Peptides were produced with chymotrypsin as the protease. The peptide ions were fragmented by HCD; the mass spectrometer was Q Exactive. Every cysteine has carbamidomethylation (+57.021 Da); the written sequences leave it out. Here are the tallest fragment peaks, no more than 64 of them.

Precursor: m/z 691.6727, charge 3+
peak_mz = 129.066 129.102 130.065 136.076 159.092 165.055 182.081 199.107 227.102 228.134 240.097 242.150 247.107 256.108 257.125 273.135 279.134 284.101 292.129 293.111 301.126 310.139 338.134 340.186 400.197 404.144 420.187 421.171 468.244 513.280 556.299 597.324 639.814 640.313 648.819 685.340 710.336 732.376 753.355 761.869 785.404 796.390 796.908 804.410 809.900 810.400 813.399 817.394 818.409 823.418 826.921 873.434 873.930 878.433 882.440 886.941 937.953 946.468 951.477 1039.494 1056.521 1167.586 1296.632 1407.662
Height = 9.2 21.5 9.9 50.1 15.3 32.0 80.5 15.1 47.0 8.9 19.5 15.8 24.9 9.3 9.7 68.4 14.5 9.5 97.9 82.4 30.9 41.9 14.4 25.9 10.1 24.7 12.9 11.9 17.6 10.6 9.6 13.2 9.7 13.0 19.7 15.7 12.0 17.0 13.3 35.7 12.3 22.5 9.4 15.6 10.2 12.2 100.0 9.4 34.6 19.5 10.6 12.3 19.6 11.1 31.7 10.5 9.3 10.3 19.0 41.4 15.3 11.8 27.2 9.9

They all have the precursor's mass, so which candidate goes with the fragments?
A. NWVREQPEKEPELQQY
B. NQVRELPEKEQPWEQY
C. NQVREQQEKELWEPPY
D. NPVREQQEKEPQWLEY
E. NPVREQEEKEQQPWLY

It's A: NWVREQPEKEPELQQY. Matching the b and y ions to the spectrum gives 16 for A, 4 for B, 3 for C, 3 for D and 2 for E.

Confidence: 99%
Identified fragments:
mz,ion
182.081,y1 +Y
310.139,y2 +Q
886.941,y14++
301.126,b2 +NW
400.197,b3 +V
556.299,b4 +R
685.340,b5 +E
813.399,b6 +Q
1039.494,b8 +PE
1167.586,b9 +K
1296.632,b10 +E
648.819,b10++
761.869,b12++ +PE
818.409,b13++ +L
882.440,b14++ +Q
946.468,b15++ +Q
292.129,y2-H2O
293.111,y2-NH3
420.187,y3-H2O
421.171,y3-NH3
878.433,y14-NH3++
284.101,b2-NH3
639.814,b10-H2O++
640.313,b10-NH3++
753.355,b12-NH3++
809.900,b13-NH3++
873.434,b14-H2O++
873.930,b14-NH3++
937.953,b15-NH3++
273.135,a2
785.404,a6
199.107,int PE-CO
227.102,int PE
242.150,int LQ
257.125,int QQ
340.186,int PEL
468.244,int PELQ
513.280,int VREQ
710.336,int PEKEPE
136.076,imm Y
159.092,imm W
810.400,b13-NH3++ M+1